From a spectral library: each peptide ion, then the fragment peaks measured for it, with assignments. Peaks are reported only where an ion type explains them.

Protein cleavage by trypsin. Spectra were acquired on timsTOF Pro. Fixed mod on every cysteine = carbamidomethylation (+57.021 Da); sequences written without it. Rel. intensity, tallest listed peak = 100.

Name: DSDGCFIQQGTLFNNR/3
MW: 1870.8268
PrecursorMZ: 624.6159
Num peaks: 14
300.083 13 b3-H2O
403.204 38 y3
530.267 13 y9-H2O++
533.243 18 y4-NH3
550.270 100 y4
663.357 67 y5
664.197 16 b6-H2O
682.210 9 b6
764.404 42 y6
795.297 26 b7
803.422 8 y7-H2O
821.421 73 y7
949.479 51 y8
1060.528 14 y9-NH3
ID confidence: 99%

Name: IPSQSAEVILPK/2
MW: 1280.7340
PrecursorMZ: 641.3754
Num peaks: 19
244.161 41 y2
357.245 21 y3
387.186 13 int SAEV
400.179 10 int PSQS
416.177 6 int QSAE
483.786 11 y9-H2O++
527.792 8 y10-NH3++
575.831 12 y11-H2O++
584.835 43 y11++
600.263 21 int PSQSAE
698.452 21 y6
713.341 24 b7
769.479 9 y7
812.414 68 b8
856.506 15 y8
925.496 46 b9
984.581 18 y9
1071.603 26 y10
1168.660 100 y11
ID confidence: 99%

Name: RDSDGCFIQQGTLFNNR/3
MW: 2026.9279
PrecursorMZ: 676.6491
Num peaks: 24
386.181 8 y3-NH3
410.650 13 b7-H2O++
419.660 7 b7++
474.197 20 b4
530.272 14 y9-H2O++
531.222 9 b5
550.275 44 y4
595.749 8 b10-NH3++
663.252 9 a6
663.352 25 y5
670.635 11 prec-H2O+++
674.222 8 b6-NH3
691.247 52 b6
764.408 32 y6
810.320 42 a7
821.290 13 b7-NH3
821.428 85 y7
838.316 100 b7
923.406 30 a8
932.455 39 y8-NH3
949.486 50 y8
951.392 76 b8
1060.524 24 y9-NH3
1077.541 22 y9
ID confidence: 99%

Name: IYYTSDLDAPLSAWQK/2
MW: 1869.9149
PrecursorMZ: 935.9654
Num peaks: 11
461.248 26 y3
467.179 31 int YTSD
532.290 18 y4
541.273 26 b4
619.313 22 y5
743.327 34 b6
797.897 88 y14++
829.443 100 y7
900.495 88 y8
927.458 25 prec-NH3++
1594.785 22 y14
ID confidence: 99%

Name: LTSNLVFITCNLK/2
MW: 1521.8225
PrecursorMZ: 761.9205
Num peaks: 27
275.083 3 int CN
284.156 3 b3-H2O
285.117 2 int TSN-H2O
303.127 9 int TSN
315.166 8 int SNL
374.239 7 y3
398.204 5 b4-H2O
399.190 3 b4-NH3
414.231 2 int SNLV
416.212 19 b4
489.211 7 int ITCN
501.301 11 a5
511.287 3 b5-H2O
512.271 8 b5-NH3
517.242 6 y4-NH3
529.297 18 b5
534.269 7 y4
600.368 3 a6
628.364 3 b6
635.316 40 y5
646.343 2 y11-NH3++
696.368 3 y12-H2O++
748.396 24 y6
895.467 100 y7
994.536 70 y8
1107.622 15 y9
1221.669 4 y10
ID confidence: 99%